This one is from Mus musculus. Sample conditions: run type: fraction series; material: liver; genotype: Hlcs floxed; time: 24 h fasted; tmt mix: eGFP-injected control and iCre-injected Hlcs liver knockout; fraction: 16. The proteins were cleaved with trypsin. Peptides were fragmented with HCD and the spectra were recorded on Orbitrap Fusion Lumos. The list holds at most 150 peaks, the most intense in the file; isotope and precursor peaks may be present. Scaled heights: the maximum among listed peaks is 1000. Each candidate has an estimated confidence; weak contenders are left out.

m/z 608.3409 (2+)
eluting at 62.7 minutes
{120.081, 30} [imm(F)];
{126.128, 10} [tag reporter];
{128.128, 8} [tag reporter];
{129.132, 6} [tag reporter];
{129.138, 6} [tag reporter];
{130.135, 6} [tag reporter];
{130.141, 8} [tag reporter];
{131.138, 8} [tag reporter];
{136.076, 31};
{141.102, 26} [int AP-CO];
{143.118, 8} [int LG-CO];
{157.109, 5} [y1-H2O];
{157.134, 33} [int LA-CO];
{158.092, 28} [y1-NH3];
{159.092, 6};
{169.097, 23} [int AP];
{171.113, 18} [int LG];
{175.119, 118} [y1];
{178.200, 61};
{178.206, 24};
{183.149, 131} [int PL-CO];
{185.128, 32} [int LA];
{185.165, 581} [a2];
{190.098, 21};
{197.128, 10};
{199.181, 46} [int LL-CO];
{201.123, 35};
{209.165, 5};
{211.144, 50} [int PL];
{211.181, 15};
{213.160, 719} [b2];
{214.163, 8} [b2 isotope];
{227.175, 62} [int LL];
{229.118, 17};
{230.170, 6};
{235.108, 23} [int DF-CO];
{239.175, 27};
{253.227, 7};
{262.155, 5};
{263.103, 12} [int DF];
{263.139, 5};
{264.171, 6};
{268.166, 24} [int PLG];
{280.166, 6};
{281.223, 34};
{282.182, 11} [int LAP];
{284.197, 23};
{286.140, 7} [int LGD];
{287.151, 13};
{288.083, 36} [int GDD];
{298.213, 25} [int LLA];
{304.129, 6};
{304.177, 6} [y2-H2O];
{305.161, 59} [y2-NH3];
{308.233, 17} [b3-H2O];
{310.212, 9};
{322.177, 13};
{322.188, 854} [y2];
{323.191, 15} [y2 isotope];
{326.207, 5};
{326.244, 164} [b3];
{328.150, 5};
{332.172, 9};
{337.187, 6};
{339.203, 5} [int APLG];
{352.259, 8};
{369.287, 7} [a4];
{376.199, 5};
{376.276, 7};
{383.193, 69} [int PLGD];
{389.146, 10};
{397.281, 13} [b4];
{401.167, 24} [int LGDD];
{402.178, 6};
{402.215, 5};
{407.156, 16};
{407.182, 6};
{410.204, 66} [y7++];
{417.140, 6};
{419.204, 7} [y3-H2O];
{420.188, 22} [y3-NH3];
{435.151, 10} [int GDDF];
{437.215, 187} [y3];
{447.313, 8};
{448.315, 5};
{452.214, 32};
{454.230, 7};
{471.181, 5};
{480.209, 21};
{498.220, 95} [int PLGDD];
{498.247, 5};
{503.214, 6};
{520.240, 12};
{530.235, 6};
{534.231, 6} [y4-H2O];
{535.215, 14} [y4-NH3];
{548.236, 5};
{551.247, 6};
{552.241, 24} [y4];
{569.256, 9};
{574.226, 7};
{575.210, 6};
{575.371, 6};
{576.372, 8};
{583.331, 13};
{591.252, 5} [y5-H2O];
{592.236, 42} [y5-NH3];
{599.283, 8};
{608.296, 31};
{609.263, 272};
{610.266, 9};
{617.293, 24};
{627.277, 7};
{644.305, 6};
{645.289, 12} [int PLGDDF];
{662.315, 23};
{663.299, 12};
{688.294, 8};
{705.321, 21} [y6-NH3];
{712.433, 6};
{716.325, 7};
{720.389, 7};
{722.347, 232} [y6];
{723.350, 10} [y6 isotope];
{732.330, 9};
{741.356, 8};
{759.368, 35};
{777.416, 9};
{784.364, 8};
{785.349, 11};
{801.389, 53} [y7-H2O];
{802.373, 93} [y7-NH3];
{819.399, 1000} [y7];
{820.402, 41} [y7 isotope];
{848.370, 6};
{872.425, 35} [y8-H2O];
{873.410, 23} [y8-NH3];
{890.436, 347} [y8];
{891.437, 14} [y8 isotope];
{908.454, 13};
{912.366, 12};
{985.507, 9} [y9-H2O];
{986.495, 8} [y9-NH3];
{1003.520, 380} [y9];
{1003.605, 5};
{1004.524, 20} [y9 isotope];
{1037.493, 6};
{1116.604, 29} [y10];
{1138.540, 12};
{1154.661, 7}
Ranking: {"VLLAPLGDDFR": 0.99}
Modifications: none | Molecular formula: C56H90N14O16 | Monoisotopic mass: 1214.6659 Da | Share of listed intensity explained: 84% | Bonds covered: 9 of 10 | Observed mass: 1214.667 Da | Residues whose order the peaks leave open: L6-G7